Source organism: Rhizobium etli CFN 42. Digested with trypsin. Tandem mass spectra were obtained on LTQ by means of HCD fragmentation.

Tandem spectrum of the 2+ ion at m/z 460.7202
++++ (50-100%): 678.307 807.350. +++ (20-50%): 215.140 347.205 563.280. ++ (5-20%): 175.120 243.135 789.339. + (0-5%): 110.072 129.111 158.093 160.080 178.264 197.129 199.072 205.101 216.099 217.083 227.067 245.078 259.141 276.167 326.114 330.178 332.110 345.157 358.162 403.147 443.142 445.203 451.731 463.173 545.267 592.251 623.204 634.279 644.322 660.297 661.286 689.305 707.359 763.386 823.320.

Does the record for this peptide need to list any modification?
Nope.

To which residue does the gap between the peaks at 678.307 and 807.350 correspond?
Taking the difference yields 129.043, in agreement with glutamate (E), residue mass 129.043.

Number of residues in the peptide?
Its length is 8 residues.

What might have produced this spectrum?
IEDTDATR
Reliability: 99%
Not ruled out: n/a

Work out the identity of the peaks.
y1 175.120, y2 276.167, y3 347.205, y5 563.280, y6 678.307, y7 807.350, b2 243.135, b3 358.162, y1-17 158.093, y2-17 259.141, y3-17 330.178, y4-17 445.203, y5-18 545.267, y6-18 660.297, y6-17 661.286, y7-18 789.339, a2 215.140, internal DT-18 199.072, internal DT 217.083, internal ED-18 227.067, internal ED 245.078, internal DTD 332.110, internal DTDA 403.147

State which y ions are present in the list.
y1, y2, y3, y5, y6 and y7.